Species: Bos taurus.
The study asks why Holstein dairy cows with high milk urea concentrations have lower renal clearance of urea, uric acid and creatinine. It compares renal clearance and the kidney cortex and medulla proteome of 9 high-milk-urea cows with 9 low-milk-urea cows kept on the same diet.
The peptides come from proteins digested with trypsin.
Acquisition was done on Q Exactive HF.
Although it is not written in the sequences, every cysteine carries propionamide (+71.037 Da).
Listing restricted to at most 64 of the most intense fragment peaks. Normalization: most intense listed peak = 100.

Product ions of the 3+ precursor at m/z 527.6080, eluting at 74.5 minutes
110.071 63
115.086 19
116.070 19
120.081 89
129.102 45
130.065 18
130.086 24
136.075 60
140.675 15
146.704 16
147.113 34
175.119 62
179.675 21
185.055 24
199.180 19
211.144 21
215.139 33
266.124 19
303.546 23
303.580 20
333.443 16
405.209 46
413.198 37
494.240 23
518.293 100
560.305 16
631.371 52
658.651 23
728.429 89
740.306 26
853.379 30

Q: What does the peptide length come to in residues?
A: A total of 13 residues.

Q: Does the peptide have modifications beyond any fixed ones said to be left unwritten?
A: No, there is none to report.

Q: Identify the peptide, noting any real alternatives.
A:
1. DDMIHQLPLLTER (99%)

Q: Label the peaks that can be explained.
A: y1 (175.119) | y3 (405.209) | y4 (518.293) | y5 (631.371) | y6 (728.429) | b6 (740.306) | b7 (853.379) | internal LP (211.144) | internal LT (215.139) | internal HQ (266.124) | imm H (110.071)

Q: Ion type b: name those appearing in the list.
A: b6 and b7.

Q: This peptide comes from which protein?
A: Nucleoporin 205 (NUP205, A0A3Q1N4S4), residues 316 to 328.